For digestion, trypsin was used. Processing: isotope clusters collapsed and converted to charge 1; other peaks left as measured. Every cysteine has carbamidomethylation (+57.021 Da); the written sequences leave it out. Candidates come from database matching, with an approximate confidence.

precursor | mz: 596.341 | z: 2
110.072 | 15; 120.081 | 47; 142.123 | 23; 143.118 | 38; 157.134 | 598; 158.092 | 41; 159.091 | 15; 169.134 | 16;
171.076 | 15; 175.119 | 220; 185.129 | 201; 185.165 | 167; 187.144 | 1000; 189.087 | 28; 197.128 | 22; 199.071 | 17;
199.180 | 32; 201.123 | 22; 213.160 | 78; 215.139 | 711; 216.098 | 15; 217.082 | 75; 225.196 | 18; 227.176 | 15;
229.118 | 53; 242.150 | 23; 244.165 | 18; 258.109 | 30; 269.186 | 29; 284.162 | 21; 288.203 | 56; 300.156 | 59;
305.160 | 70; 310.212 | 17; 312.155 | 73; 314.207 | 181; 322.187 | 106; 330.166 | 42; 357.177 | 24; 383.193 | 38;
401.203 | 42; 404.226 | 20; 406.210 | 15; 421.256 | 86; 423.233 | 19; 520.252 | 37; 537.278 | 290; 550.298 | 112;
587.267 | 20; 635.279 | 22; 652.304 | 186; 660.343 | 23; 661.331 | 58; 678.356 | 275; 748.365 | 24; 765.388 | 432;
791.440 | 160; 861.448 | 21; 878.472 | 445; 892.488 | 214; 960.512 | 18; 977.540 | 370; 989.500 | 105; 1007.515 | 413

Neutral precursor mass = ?
(m/z − 1.00728) × 2 = 1190.667 Da.

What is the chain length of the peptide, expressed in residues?
10 amino acid residues.

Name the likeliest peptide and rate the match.
TLVILDNTFR
Estimated probability: 99%

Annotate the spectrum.
| m/z | ion |
|---|---|
| 187.144 | a2 |
| 215.139 | b2 |
| 878.472 | y7 |
| 765.388 | y6 |
| 977.540 | y8 |
| 537.278 | y4 |
| 175.119 | y1 |
| 652.304 | y5 |
| 314.207 | b3 |
| 185.165 | int. LV-CO |
| 322.187 | y2 |
| 213.160 | int. LV |
| 305.160 | y2-NH3 |
| 229.118 | int. LD |
| 120.081 | F immonium |
| 158.092 | y1-NH3 |
| 520.252 | y4-NH3 |
| 199.180 | int. IL-CO |
| 748.365 | y6-NH3 |
| 197.128 | b2-H2O |
| 635.279 | y5-NH3 |
| 201.123 | int. LD-CO |
| 861.448 | y7-NH3 |
| 423.233 | y3 |
| 960.512 | y8-NH3 |
| 216.098 | int. NT |
| 227.176 | int. IL |
| 406.210 | y3-NH3 |

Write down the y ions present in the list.
y1, y2, y3, y4, y5, y6, y7 and y8.

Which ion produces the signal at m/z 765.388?
The peak at m/z 765.388 is assigned to y6, which represents the last 6 residues (LDNTFR), charge 1+.

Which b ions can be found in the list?
b2 and b3.